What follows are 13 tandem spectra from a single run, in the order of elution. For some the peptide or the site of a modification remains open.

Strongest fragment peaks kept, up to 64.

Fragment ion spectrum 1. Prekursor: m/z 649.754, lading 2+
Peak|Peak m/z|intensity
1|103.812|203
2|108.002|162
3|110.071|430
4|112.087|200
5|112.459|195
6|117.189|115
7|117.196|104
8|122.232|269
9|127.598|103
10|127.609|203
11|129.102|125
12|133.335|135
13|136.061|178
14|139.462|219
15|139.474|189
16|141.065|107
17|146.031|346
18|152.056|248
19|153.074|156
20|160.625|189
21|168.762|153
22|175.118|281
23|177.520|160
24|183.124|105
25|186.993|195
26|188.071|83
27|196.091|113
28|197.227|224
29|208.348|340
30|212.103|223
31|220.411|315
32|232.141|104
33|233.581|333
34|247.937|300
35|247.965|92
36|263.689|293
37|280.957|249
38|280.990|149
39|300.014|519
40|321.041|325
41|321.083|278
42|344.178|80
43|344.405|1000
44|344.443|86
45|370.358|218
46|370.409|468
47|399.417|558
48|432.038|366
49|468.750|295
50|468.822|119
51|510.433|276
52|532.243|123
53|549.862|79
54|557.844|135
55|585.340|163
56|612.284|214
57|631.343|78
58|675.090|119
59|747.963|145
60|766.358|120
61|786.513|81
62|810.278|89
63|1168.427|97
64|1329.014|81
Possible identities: unidentified

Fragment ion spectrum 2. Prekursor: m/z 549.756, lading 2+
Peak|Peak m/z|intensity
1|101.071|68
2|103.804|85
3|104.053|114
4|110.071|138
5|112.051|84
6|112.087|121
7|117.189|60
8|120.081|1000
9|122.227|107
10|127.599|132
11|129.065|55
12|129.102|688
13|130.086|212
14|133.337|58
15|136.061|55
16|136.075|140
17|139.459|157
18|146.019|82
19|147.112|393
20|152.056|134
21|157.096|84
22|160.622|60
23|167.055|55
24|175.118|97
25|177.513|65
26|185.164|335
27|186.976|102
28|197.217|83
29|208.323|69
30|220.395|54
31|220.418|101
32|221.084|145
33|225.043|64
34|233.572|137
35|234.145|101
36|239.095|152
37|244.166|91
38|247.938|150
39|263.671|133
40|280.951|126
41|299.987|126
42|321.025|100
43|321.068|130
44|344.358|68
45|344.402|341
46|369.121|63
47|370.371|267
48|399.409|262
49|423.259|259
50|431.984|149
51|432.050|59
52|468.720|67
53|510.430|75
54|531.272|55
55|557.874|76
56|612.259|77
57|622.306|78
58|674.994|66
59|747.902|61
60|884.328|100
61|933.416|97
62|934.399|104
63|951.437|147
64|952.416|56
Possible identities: none found

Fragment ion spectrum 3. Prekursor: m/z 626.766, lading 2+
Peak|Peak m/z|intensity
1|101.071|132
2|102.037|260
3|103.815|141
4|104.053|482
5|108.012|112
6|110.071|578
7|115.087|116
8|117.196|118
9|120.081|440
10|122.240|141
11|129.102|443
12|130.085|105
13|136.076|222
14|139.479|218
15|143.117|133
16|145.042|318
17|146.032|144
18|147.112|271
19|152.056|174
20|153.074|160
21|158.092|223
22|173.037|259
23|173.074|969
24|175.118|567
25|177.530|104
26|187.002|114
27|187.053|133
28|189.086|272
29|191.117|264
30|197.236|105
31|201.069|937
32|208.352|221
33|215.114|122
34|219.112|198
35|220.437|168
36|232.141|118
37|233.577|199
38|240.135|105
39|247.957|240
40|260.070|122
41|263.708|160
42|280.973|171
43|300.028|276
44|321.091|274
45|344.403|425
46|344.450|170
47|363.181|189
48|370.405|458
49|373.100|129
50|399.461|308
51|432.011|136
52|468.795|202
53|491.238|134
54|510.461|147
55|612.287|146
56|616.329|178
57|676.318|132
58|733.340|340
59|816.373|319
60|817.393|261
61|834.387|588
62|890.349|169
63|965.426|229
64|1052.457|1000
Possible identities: unknown

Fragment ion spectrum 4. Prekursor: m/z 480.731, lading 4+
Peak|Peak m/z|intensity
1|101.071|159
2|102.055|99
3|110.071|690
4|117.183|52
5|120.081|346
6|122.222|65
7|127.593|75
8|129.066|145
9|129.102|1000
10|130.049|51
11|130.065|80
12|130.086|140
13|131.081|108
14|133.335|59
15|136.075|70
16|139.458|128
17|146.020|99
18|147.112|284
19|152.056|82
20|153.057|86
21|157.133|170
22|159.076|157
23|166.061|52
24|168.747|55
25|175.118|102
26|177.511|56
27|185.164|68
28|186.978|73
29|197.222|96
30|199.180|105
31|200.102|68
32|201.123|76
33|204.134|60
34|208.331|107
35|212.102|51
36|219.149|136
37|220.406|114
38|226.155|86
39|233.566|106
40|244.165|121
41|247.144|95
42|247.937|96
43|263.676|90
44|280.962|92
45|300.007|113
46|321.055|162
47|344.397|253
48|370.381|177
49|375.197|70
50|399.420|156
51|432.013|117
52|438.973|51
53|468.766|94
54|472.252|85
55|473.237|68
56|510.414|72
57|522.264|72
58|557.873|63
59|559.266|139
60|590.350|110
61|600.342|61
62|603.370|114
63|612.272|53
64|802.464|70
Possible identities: unknown

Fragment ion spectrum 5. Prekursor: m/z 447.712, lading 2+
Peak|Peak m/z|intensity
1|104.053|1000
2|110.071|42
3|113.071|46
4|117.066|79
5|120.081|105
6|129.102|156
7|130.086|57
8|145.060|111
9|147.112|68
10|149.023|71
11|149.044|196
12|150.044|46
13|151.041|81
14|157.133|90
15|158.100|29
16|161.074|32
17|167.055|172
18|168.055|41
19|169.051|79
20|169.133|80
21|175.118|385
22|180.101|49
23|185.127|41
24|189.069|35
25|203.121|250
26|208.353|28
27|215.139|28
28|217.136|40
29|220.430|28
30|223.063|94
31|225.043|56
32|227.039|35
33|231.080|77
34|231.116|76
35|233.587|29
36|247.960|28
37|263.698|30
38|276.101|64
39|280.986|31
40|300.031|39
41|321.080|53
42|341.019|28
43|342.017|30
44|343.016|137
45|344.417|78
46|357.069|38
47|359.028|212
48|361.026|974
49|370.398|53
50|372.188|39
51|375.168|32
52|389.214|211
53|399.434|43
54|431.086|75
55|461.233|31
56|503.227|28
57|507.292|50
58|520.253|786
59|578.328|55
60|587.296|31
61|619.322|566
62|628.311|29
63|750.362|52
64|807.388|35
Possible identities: none found

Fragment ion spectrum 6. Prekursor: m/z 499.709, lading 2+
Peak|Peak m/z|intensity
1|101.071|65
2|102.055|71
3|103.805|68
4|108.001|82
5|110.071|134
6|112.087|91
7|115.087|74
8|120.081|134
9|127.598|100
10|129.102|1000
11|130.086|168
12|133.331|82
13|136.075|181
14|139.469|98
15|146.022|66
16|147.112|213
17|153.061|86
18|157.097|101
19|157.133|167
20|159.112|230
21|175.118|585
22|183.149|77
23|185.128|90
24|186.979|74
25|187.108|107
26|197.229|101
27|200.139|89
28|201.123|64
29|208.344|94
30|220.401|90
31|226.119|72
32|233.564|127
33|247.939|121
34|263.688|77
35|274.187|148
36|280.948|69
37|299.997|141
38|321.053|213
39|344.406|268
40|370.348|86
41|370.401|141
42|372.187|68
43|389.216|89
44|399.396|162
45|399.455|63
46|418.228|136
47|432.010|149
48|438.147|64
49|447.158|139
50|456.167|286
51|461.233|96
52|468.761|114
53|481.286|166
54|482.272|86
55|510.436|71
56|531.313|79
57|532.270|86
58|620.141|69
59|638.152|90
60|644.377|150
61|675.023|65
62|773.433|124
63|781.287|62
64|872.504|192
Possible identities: not identified

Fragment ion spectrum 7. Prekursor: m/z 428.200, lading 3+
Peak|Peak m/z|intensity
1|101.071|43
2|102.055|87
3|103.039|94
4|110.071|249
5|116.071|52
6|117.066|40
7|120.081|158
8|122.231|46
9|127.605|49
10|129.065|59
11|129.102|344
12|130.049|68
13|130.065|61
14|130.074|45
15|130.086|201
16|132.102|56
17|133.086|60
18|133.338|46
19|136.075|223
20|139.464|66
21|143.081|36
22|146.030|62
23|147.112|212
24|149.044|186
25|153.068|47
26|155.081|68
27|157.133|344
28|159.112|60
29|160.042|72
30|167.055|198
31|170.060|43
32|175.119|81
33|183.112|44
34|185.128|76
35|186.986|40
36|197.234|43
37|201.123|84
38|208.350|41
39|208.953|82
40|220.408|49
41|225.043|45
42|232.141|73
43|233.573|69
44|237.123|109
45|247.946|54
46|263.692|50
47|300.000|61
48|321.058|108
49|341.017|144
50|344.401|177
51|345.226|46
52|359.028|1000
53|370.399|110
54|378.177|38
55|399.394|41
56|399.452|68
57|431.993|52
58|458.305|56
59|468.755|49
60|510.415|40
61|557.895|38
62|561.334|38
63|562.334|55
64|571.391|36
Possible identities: unidentified

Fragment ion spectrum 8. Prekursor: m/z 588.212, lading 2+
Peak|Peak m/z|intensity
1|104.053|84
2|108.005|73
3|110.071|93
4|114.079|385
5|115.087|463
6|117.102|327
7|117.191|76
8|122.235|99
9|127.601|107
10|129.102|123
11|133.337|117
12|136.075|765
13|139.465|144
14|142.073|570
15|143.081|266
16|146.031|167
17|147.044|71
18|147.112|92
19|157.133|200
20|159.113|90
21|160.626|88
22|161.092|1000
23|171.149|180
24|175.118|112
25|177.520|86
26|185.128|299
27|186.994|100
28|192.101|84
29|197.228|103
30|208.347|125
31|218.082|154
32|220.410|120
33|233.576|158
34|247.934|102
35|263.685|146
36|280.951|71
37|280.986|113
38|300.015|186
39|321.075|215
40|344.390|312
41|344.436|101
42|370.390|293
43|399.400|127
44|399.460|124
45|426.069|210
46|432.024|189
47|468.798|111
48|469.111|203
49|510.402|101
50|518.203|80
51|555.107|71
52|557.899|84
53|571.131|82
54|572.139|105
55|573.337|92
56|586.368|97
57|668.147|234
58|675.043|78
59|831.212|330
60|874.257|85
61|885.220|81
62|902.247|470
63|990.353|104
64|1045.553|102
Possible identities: unidentified

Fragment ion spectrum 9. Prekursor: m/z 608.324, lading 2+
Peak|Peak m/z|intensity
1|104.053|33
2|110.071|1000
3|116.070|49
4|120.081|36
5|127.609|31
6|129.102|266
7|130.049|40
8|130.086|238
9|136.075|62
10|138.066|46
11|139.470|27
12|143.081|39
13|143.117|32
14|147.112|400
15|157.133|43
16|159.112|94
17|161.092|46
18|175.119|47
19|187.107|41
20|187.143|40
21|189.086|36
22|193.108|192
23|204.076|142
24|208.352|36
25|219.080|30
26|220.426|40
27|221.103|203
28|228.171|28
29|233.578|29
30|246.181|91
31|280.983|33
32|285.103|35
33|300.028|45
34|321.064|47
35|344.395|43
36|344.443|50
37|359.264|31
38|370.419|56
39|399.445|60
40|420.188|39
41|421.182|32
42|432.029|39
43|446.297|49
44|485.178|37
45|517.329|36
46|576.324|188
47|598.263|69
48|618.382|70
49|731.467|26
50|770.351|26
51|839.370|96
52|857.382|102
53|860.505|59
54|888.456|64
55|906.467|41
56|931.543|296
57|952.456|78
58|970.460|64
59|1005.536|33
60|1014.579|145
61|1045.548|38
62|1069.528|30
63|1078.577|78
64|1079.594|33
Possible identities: no peptide assigned

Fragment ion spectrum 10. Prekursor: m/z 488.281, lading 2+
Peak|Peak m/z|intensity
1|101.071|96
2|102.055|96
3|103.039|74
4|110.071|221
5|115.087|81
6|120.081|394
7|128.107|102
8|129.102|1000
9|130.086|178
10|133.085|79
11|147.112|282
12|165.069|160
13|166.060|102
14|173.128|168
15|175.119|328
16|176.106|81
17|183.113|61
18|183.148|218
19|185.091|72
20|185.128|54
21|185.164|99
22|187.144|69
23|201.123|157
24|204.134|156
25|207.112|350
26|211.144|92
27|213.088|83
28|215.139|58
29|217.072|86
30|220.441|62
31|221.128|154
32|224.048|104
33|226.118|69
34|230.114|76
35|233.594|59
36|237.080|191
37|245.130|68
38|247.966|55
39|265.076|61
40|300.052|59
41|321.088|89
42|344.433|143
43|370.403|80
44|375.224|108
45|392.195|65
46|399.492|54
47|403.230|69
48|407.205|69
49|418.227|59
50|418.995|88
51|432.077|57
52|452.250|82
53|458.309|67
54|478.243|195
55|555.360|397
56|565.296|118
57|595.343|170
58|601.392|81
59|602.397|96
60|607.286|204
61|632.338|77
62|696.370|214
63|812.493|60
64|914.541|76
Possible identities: no reliable match

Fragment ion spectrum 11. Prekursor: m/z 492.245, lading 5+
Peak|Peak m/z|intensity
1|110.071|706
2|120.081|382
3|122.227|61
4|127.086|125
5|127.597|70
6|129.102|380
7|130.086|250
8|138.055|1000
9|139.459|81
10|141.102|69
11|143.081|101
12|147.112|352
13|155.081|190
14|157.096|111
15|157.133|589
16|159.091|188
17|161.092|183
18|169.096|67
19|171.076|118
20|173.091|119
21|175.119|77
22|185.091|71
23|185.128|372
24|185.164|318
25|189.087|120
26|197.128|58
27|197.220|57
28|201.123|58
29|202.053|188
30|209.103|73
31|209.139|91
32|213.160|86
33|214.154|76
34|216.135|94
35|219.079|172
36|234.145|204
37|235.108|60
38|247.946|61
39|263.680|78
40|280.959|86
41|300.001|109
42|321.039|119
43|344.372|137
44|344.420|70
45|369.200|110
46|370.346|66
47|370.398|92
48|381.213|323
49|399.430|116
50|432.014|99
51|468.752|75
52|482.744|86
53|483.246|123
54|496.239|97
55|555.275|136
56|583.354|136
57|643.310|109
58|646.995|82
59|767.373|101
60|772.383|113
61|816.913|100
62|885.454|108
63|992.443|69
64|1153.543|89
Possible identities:
1. IAM(ox)TSPAHVTGINRPHDFDFSK: 90%
Assignments: immonium H at 110.071; immonium F at 120.081; y1-H2O at 129.102; y1-NH3 at 130.086; y1 at 147.112; a2 at 157.133; b2 at 185.128; y2-H2O at 216.135; y2 at 234.145; y3 at 381.213; y4 at 496.239; y5 at 643.310; y13(2+) at 767.373; y14(2+) at 816.913; y8 at 992.443

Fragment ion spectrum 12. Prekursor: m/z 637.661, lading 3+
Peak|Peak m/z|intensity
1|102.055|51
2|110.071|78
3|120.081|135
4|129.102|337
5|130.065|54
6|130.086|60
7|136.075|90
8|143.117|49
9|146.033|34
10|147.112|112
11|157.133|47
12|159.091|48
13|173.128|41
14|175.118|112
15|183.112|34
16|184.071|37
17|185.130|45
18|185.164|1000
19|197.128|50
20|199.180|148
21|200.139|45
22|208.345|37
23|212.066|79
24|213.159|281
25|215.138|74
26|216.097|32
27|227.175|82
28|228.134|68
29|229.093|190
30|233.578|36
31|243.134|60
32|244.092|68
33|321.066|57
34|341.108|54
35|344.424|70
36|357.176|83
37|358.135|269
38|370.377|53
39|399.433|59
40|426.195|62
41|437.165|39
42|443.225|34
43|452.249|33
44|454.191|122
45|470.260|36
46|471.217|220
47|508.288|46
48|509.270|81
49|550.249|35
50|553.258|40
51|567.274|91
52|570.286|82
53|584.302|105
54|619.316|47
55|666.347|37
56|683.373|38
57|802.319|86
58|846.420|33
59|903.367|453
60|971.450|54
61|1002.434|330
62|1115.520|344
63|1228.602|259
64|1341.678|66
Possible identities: unassigned

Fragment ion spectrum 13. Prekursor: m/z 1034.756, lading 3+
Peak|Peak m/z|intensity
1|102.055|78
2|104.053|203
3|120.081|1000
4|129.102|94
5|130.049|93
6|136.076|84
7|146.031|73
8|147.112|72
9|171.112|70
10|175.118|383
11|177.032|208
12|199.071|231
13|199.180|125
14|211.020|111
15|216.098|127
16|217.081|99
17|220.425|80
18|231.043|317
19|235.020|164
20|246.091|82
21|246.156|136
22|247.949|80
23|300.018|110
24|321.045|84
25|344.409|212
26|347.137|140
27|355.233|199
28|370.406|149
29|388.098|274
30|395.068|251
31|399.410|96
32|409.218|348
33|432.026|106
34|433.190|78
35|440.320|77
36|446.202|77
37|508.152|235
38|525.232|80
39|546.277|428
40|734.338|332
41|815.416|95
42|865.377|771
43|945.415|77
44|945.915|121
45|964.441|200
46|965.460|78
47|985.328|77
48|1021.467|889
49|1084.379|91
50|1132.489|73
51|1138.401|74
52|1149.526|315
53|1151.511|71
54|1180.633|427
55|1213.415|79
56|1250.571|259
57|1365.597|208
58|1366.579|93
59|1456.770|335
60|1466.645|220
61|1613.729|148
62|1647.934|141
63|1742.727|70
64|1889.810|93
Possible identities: not identified

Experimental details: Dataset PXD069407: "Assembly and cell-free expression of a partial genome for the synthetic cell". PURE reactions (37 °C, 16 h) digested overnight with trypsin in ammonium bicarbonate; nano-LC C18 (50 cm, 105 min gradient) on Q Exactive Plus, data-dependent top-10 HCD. Recorded for this sample: material: cell-free expression reaction (PURE system); time: 16 h at 37 °C; extract: tryptic digest. The protease here was trypsin.